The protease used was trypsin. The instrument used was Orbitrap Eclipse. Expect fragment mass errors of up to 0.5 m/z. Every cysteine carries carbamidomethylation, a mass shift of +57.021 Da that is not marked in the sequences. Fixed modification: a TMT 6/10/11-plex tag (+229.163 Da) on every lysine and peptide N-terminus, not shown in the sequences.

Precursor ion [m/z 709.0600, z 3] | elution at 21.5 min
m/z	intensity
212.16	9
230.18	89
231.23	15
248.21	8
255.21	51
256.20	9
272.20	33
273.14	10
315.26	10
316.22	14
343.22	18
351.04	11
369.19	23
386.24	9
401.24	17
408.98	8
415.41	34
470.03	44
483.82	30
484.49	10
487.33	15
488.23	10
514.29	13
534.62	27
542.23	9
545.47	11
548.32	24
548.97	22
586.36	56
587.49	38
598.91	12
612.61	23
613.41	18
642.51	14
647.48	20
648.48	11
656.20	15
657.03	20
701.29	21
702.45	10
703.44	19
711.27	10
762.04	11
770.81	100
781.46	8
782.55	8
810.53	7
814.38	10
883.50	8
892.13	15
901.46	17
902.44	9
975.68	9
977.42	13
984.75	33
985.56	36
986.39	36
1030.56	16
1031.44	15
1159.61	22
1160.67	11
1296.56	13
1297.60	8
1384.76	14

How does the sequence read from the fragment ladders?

The 3+ precursor ion, m/z 709.0600, has neutral mass 2124.158 Da.

y series, reading in from the C-terminus, initial value water plus a proton (19.018):
y2 272.20: +253.18 = a gap that may be P + R (this step gives no order)
y3 386.24: +114.04 = N
y4 487.33: +101.09 = T
y5 586.36: +99.03 = V
y6 701.29: +114.93 = D
y7 814.38: +113.09 = L/I
y8 901.46: +87.08 = S
y9 1030.56: +129.10 = E
y10 1159.61: +129.05 = E
y11 1296.56: +136.95 = H
Remaining mass between the last y ion and MH+: 828.61 = a gap of unknown composition

Partial sequence: [gap 828.61]HEESLDVTN[gap 253.18]. Any L could be I.

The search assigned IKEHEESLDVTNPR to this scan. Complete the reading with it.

[TMT6plex]-IK[TMT6plex]E weighs 828.547, for the gap of 828.61.
PR weighs 253.154, for the gap of 253.18.
The whole peptide comes to 2124.158 Da, against 2124.158 measured.

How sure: very high
Peak assignments: b(9)++ (770.81) | y(5) (586.36) | y(2)-NH3 (255.21) | b(3)++ (415.41) | y(2) (272.20) | b(4)++ (483.82) | b(5)++ (548.32) | y(3)-NH3 (369.19) | y(10) (1159.61) | y(6) (701.29) | b(7)-H2O++ (647.48) | b(1) (343.22) | y(8) (901.46) | y(9) (1030.56) | y(4) (487.33) | y(13)++ (892.13) | y(11) (1296.56) | b(9)+++ (514.29) | y(10) 13C (1160.67) | b(2)++ or y(6)++ (351.04) | y(7) (814.38) | a(1) (315.26) | y(6) 13C (702.45) | y(8) 13C (902.44) | y(3) (386.24) | y(11) 13C (1297.60)